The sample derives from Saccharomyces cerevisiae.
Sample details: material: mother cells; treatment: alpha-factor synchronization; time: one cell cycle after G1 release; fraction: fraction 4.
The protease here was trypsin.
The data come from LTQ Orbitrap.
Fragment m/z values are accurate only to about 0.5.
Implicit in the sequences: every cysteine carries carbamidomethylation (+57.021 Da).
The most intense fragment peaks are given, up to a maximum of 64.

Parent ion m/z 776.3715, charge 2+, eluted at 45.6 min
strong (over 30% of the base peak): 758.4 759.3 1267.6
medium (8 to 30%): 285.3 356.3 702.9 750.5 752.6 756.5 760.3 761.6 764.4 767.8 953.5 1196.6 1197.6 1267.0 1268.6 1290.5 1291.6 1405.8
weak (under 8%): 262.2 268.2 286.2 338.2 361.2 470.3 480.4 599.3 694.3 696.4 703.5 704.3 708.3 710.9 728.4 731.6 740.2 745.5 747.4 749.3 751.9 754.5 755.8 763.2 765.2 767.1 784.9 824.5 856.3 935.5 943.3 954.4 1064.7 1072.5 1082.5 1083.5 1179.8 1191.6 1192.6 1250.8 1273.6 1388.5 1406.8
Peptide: FHANEEQSELVDK[+6.0201] (0.99)
Precursor error: -1.5 ppm
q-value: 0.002
From protein: RNA exonuclease NGL2 (NGL2, Q03264)
Position in protein: 383-395
Taxon: Saccharomyces cerevisiae
Stretches of unproven order: L10-V11, D12-K13
Fragment ions:
| m/z | ion |
|---|---|
| 268.2 | y2 |
| 285.3 | b2 |
| 338.2 | b3-H2O |
| 356.3 | b3 |
| 470.3 | b4 |
| 480.4 | y4 |
| 599.3 | b5 |
| 696.4 | y6 |
| 702.9 | y12²⁺ |
| 728.4 | b6 |
| 824.5 | y7 |
| 856.3 | b7 |
| 935.5 | y8-H2O |
| 943.3 | b8 |
| 953.5 | y8 |
| 954.4 | y8 M+1 |
| 1064.7 | y9-H2O |
| 1072.5 | b9 |
| 1082.5 | y9 |
| 1083.5 | y9 M+1 |
| 1196.6 | y10 |
| 1197.6 | y10 M+1 |
| 1267.6 | y11 |
| 1268.6 | y11 M+1 |